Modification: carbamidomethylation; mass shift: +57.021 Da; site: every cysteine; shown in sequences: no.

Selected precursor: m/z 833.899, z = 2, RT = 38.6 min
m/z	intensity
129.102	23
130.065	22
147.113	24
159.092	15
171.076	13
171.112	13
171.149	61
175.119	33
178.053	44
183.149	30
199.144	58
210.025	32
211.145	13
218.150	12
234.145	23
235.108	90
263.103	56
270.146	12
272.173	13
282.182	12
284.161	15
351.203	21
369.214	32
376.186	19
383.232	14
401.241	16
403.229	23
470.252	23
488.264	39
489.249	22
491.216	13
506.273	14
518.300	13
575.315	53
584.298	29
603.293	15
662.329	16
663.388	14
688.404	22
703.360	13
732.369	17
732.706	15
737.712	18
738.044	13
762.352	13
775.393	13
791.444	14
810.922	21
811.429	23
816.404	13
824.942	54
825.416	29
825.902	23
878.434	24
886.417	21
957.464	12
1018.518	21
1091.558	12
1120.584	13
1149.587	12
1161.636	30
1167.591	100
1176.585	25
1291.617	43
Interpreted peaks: 147.11 (y1), 234.15 (y2), 575.32 (y6), 688.40 (y7), 1018.52 (y10), 1176.59 (y12), 1291.62 (y13), 263.10 (b2), 376.19 (b3), 491.22 (b4), 129.10 (y1-H2O), 235.11 (a2)
Proposed sequence: DFIDGTDNTLGGNLSK, 0.99
PTMs: none; Chemical formula: C70H111N19O28; Calculated mass: 1665.7846 Da; Share of listed intensity explained: 26%; Cleavages seen: 8 of 15; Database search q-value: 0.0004; Species: Dictyostelium discoideum; Order taken from the database: D1-F2, G5-T6, D7-T9, G11-L14

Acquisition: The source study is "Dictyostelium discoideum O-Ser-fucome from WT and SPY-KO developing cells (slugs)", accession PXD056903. The sample under study is from Dictyostelium discoideum. Conditions of this sample: strain: AX3; genotype: wild type; treatment: immunoprecipitation with anti-O-Ser-fucose antibody; extract: anti-FOS immunoprecipitate. Digestion of the proteins employed trypsin. Data were collected with HCD fragmentation on Q Exactive Plus.